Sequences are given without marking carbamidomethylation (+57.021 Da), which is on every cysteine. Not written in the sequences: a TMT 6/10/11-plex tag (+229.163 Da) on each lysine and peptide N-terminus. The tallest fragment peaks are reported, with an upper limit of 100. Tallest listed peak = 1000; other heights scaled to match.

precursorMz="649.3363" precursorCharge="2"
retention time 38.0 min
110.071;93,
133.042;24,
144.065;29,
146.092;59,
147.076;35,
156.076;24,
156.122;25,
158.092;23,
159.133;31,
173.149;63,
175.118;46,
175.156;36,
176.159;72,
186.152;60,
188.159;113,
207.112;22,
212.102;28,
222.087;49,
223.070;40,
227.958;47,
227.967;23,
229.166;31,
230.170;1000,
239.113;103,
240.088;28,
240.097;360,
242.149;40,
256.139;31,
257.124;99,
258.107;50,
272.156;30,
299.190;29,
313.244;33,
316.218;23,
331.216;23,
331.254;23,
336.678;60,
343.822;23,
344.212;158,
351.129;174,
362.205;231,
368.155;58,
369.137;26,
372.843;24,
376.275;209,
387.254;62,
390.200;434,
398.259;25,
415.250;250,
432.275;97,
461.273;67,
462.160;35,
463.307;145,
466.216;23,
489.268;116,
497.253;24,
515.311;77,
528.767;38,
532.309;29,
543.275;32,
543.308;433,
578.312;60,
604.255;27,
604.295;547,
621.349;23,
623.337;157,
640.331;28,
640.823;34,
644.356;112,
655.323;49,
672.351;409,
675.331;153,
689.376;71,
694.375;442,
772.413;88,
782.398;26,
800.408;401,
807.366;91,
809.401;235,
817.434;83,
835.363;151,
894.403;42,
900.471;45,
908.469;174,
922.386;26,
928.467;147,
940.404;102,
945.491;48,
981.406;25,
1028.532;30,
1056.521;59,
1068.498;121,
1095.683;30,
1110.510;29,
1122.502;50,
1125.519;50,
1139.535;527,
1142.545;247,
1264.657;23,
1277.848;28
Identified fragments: 133.04 is Imm-C(cam) | 230.17 is cleaved tag | 362.21 is a1+ | 376.28 is y1+ | 390.20 is b1+ | 461.27 is a2+ | 463.31 is y2+ | 489.27 is b2+ | 604.30 is b3+ | 623.34 is y3+ | 640.33 is precursor-H2O++ | 640.82 is precursor-NH3++ | 675.33 is b4+ | 694.38 is y4+ | 807.37 is a5+ | 809.40 is y5+ | 835.36 is b5+ | 894.40 is a6+ | 908.47 is y6+ | 922.39 is b6+
Peptide: CVDACSK
P(correct): 0.99
Other possibilities: none close
Molecular formula: C47[13C]8H94N12[15N]2O17S2 | Calculated monoisotopic mass: 1296.6572 Da | Species: Drosophila melanogaster

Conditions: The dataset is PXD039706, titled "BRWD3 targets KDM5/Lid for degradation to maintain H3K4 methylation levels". Sample origin: Drosophila melanogaster. Sample details: material: embryos; time: 18-24 h after egg laying; extract: anti-HA immunoprecipitation; mixed conditions: BRWD3-HA IP and Oregon-R control IP, 3 replicates each. Digestion enzyme: trypsin. MS/MS on Orbitrap Fusion, fragmentation by HCD.